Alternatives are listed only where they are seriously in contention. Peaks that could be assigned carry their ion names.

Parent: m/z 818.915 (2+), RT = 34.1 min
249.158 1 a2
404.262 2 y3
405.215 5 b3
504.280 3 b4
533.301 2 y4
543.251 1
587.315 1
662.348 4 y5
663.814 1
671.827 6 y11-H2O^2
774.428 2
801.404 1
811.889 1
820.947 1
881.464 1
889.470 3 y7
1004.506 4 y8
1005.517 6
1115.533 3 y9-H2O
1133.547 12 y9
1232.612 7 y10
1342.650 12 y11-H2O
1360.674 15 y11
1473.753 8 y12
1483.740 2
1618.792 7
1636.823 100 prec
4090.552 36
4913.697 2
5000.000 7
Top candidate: YLQVEDNLEETKR - 0.99
Mods: none
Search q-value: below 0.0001
Precursor neutral mass: 1635.815 Da
Order not shown by the fragments: N7-L8, T11-R13

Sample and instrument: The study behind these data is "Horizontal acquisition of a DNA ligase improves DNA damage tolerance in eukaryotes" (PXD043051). This sample is of Adineta vaga origin. Recorded for this sample: material: whole animal soluble protein extract. Enzymatic digestion was performed using trypsin. Instrument: timsTOF Pro.